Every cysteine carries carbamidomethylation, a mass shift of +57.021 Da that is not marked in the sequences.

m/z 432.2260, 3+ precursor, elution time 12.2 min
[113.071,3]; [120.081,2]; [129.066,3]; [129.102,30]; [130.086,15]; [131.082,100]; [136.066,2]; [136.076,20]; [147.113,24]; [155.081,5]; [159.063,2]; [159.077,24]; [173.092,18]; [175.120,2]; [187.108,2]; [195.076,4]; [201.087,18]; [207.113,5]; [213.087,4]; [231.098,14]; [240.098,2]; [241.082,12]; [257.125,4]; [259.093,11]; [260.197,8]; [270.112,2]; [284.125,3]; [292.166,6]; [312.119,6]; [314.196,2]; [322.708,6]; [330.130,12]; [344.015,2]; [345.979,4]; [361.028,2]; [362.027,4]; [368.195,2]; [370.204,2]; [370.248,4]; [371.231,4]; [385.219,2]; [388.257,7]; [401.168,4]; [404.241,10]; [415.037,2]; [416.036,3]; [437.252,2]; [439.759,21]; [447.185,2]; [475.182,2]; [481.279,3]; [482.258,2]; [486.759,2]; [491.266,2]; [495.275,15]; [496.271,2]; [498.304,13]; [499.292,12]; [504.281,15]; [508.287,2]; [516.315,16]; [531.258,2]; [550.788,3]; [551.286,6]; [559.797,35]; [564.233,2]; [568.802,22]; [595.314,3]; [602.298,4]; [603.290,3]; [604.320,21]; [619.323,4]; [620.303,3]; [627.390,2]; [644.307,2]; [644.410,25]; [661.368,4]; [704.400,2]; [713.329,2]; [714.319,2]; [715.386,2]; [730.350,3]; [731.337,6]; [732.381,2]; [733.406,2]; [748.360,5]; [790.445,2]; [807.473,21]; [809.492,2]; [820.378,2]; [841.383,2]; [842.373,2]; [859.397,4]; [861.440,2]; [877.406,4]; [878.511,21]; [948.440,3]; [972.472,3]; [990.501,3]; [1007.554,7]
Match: SAEEAYKQQIK
P(correct): 99%
Modified residues: none | Calculated mass: 1293.6565 Da | Mass error: -0.2 ppm | Explained intensity: 80% | Backbone bonds with an ion: 10 of 10 | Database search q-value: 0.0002 | From protein: NF-kappa-B-repressing factor (NKRF, O15226) | Measured neutral mass: 1293.656 Da
Peak labels:
129.102: y1-H2O+
130.086: y1-NH3+
131.082: a2+
136.076: imm(Y)
147.113: y1+
159.077: b2+
173.092: int AE-CO
201.087: int AE
231.098: int EE-CO
241.082: int EE-H2O
257.125: int QQ
259.093: int EE
260.197: y2+
270.112: b3-H2O+
292.166: int YK
312.119: int AEE-H2O
314.196: y5-NH3++
322.708: y5++
330.130: int AEE
370.248: y3-H2O+
371.231: y3-NH3+
385.219: int KQQ
388.257: y3+
401.168: int AEEA
404.241: y6++
439.759: y7++
491.266: int AYKQ
495.275: y8-H2O++
498.304: y4-H2O+
499.292: y4-NH3+
504.281: y8++
516.315: y4+
559.797: y9-H2O++
568.802: y9++
595.314: y10-H2O++
604.320: y10++
627.390: y5-NH3+
644.410: y5+
790.445: y6-NH3+
807.473: y6+
878.511: y7+
1007.554: y8+

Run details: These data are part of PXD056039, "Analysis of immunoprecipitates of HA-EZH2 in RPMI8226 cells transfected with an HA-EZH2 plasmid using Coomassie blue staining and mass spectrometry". The specimen is from Homo sapiens. The sample: strain: RPMI8226; material: myeloma cell line immunoprecipitate; genotype: transfected with HA-EZH2 plasmid; treatment: anti-HA immunoprecipitation (bait HA-EZH2); extract: anti-HA immunoprecipitate, SDS-PAGE gel band, trypsin digest. Digestion protease: trypsin. For these measurements the instrument was LTQ Orbitrap and fragmentation was done by HCD.